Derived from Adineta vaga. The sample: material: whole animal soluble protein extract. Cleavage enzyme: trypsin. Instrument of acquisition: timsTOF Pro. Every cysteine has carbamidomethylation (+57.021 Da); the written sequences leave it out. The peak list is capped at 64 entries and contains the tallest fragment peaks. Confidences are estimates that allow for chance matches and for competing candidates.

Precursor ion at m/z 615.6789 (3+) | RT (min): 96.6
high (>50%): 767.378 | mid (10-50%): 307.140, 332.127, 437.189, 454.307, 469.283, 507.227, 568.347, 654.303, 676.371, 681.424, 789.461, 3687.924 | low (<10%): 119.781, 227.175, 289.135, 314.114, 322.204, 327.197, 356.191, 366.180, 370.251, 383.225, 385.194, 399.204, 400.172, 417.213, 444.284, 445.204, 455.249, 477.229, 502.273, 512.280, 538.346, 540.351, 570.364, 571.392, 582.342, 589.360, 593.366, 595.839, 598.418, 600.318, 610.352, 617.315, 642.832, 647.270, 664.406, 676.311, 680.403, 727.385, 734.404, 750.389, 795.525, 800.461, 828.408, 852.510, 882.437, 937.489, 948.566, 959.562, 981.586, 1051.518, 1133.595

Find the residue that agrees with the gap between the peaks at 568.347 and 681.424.
A residue mass of 113.084, that of leucine or isoleucine (L/I), matches the observed gap of 113.077.

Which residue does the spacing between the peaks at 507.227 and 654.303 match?
A gap of 147.076 fits phenylalanine (F), residue mass 147.068.

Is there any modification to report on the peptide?
None.

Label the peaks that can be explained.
{"307.140": "y2 +CK", "507.227": "y4 +AE", "654.303": "y5 +F", "767.378": "y6 +I", "937.489": "y8 +GI", "1051.518": "y9 +N", "454.307": "b4", "568.347": "b5 +N", "681.424": "b6 +L", "289.135": "y2-H2O", "664.406": "b6-NH3", "948.566": "b9-NH3", "540.351": "a5"}

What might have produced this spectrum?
{"QILVNLLNGIIFAECK": "99%"}

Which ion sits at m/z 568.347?
m/z 568.347 corresponds to b5, i.e. the first 5 residues (QILVN), charge 1+.